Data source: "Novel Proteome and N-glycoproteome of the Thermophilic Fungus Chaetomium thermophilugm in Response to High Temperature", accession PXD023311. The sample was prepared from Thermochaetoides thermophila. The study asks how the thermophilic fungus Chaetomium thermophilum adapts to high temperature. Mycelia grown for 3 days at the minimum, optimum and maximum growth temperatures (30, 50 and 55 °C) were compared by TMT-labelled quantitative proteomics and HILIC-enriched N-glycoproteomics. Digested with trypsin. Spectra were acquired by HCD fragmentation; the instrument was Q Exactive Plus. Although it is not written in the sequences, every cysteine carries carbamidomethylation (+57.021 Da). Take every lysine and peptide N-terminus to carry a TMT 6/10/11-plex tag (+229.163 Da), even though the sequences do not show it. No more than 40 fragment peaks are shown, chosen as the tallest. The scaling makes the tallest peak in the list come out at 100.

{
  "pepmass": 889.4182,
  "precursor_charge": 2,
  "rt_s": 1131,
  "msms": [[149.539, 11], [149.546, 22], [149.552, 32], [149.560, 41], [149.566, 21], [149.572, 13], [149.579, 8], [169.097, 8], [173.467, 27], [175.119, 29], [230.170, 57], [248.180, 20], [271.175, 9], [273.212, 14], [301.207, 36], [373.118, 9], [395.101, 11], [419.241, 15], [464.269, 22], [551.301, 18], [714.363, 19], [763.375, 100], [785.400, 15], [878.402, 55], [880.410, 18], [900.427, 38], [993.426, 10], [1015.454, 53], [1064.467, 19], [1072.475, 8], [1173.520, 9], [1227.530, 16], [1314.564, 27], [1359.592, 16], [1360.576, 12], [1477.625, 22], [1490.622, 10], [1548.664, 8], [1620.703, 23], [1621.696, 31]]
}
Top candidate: AYSYADDGTGEMIR
Confidence in the match: almost certain, 99%
Competing matches: none
Elemental formula: C73[13C]4H117N18[15N]O27S; Error: +1.5 ppm; Explained intensity: 68%; Bonds covered: 12 of 13; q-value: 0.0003; Protein: Bud site selection protein (CTHT_0035890, G0S724); Protein positions: 144-157; Protein's organism: Chaetomium thermophilum; Residues whose order the peaks leave open: G10-E11
Peak assignments: 175.119 y1 | 230.170 intact tag | 271.175 y2-17 | 273.212 a1 | 301.207 b1 | 419.241 y3 | 464.269 b2 | 551.301 b3 | 714.363 b4 | 763.375 y7 | 785.400 b5 | 878.402 y8 | 880.410 precursor-18^2 | 900.427 b6 | 993.426 y9 | 1015.454 b7 | 1064.467 y10 | 1072.475 b8 | 1173.520 b9 | 1227.530 y11 | 1314.564 y12 | 1359.592 b11 | 1477.625 y13 | 1490.622 b12